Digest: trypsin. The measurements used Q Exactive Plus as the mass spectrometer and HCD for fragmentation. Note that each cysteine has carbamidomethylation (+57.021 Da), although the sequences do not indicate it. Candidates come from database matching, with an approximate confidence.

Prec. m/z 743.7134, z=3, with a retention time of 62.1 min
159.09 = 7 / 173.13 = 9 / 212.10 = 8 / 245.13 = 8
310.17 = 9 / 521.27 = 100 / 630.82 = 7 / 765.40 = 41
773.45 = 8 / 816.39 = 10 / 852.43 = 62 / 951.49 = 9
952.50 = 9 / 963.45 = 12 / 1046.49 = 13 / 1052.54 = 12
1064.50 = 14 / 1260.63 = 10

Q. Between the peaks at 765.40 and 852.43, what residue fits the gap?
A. A residue mass of 87.03, that of serine (S), matches the observed gap of 87.03.

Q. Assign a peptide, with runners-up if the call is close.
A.
* KWLTDGDFTLTVSPFPNYK - 99%

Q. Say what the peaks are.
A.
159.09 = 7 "immonium W" / 173.13 = 9 "n/a" / 212.10 = 8 "internal PN" / 245.13 = 8 "internal PF"
310.17 = 9 "y2" / 521.27 = 100 "y4" / 630.82 = 7 "b11-18^2" / 765.40 = 41 "y6"
773.45 = 8 "n/a" / 816.39 = 10 "b7" / 852.43 = 62 "y7" / 951.49 = 9 "y8"
952.50 = 9 "y8+i" / 963.45 = 12 "b8" / 1046.49 = 13 "b9-18" / 1052.54 = 12 "y9"
1064.50 = 14 "b9" / 1260.63 = 10 "b11-18"

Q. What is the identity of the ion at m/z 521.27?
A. The annotation at m/z 521.27 is y4, which stands for the last 4 residues (PNYK), charge 1+.